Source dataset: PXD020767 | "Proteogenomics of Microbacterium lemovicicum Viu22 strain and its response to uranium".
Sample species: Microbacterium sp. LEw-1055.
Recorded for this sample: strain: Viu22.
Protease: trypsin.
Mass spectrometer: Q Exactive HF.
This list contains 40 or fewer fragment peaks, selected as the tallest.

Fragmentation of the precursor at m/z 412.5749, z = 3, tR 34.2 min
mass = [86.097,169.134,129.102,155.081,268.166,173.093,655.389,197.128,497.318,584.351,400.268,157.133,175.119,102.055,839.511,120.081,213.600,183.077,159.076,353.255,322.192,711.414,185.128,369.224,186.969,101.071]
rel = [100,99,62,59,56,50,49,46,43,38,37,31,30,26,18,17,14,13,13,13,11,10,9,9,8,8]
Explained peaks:
86.10 → immonium L/I
102.06 → a1+
129.10 → y1-H2O+
157.13 → AL-CO internal
159.08 → AS internal
169.13 → PV-CO internal
173.09 → a2+
183.08 → b2-H2O+
185.13 → AL internal
197.13 → PV internal
268.17 → APV internal
400.27 → y3+
497.32 → y4+
584.35 → y5+
655.39 → y6+
839.51 → y8+
Suggested sequence: EAPVALASPPRK
Match confidence: 90%
Modifications: none
Explained intensity: 79%
Backbone bonds with an ion: 5 of 11